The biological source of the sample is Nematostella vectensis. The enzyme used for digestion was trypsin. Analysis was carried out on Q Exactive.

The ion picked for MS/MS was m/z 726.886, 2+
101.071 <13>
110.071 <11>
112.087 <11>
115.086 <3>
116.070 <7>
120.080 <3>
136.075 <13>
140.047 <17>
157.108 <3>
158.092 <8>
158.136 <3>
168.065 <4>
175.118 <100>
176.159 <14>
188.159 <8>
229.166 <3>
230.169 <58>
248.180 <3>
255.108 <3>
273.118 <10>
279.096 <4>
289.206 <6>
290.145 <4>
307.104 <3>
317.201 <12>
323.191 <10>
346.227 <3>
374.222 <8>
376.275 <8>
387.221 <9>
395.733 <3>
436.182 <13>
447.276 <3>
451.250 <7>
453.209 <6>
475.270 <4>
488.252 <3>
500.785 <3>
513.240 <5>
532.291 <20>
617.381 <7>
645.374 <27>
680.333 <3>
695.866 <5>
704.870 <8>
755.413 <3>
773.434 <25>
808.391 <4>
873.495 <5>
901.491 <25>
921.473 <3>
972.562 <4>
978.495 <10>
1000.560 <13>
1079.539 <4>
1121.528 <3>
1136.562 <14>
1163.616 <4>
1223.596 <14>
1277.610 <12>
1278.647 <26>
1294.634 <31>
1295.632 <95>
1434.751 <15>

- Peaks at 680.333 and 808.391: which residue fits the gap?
  For a gap of 128.058, the match is glutamine (Q), with residue mass 128.059.

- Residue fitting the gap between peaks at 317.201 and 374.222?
  Gap: 57.021 | Match: glycine (G) | Residue mass: 57.021

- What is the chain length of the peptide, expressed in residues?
  Number of residues: 11.

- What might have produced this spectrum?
  [TMT6plex]-SGTGLQQVYDR
Certainty: very strong

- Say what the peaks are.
  175.118 = y1 | 230.169 = intact tag | 645.374 = b5 | 1278.647 = b10 | 901.491 = b7 | 773.434 = b6 | 532.291 = b4 | 1136.562 = y10 | 1000.560 = b8 | 436.182 = y3-NH3 | 136.075 = imm. Y | 101.071 = imm. Q | 317.201 = b1 | 112.087 = imm. R-NH3 | 273.118 = y2-NH3 | 978.495 = y8 | 158.092 = y1-NH3 | 374.222 = b2 | 617.381 = a5 | 289.206 = a1 | 453.209 = y3 | 873.495 = a7 | 1079.539 = y9 | 475.270 = b3 | 808.391 = y6 | 290.145 = y2 | 279.096 = internal YD | 1163.616 = b9 | 972.562 = a8 | 157.108 = y1-H2O | 921.473 = y7 | 447.276 = a3 | 346.227 = a2 | 680.333 = y5

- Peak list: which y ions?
  y1, y2, y3, y5, y6, y7, y8, y9 and y10.